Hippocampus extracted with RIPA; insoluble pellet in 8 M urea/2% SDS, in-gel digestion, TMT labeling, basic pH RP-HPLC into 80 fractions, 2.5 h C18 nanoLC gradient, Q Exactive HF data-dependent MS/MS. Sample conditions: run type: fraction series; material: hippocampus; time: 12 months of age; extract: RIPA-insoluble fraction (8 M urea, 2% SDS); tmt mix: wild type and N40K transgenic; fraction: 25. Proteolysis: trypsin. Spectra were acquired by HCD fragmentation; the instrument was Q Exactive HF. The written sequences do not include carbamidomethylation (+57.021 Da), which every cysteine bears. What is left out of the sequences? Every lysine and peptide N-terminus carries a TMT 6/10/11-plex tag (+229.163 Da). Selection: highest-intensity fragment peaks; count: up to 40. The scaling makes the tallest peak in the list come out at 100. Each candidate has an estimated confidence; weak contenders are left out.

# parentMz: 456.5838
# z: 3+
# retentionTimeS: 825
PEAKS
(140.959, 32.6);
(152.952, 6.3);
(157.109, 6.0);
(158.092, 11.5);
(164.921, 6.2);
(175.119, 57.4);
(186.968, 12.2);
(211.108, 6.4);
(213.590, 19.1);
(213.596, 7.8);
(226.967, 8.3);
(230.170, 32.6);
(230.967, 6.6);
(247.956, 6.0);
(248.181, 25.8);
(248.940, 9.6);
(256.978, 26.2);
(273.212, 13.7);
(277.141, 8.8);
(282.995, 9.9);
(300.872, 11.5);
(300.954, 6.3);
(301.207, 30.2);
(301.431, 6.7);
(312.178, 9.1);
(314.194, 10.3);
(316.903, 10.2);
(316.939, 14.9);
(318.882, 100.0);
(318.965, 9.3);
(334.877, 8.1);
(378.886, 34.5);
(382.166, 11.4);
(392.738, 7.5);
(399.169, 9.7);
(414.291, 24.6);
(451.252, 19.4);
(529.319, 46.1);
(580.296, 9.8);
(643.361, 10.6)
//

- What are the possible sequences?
  #1 AIDNQEHRR (99%)

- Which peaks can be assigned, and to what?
  y1: 175.119
b1: 301.207
b2: 414.291
b3: 529.319
b4: 643.361
y1-H2O: 157.109
y1-NH3: 158.092
y2-NH3: 314.194
y3-NH3: 451.252
y4-NH3: 580.296
a1: 273.212
whole tag: 230.170

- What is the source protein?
  Protein LSM14 homolog A (Lsm14a, Q8K2F8), residues 230 to 238.

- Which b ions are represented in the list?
  b1, b2, b3 and b4.

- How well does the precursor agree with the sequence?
  Against the calculated m/z of 456.5829, the error is +2.0 ppm.